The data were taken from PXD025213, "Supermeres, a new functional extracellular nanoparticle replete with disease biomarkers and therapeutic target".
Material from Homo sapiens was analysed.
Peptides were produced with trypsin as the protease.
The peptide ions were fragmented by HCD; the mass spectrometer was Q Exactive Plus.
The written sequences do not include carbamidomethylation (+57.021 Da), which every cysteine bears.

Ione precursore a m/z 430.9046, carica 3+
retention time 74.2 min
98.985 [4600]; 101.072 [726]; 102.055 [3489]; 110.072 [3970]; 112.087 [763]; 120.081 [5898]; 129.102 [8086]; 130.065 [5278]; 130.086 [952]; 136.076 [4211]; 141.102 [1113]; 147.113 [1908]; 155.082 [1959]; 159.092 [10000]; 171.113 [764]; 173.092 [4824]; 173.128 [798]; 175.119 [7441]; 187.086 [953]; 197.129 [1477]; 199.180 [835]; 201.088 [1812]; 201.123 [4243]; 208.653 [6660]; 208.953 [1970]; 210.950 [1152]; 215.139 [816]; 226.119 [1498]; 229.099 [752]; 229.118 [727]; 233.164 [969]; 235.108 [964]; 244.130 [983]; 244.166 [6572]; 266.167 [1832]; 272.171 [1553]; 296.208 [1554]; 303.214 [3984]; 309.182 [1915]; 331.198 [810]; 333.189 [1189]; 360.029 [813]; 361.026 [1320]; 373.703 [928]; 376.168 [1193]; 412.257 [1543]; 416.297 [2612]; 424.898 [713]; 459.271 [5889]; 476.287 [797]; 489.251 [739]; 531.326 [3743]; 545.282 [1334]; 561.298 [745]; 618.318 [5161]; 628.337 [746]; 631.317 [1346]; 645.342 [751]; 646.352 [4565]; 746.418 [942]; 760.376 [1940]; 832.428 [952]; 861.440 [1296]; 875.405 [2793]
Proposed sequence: [+26.0157]-RLYWDDLKR
Certainty: 75%
What each peak is: 175.119 y1, 303.214 y2, 416.297 y3, 208.653 y3(2+), 531.326 y4, 266.167 y4(2+), 646.352 y5, 832.428 y6, 296.208 b2, 459.271 b3, 760.376 b5, 875.405 b6, 628.337 y5-H2O, 424.898 p-H2O(3+), 112.087 imm R-NH3, 136.076 imm Y, 159.092 imm W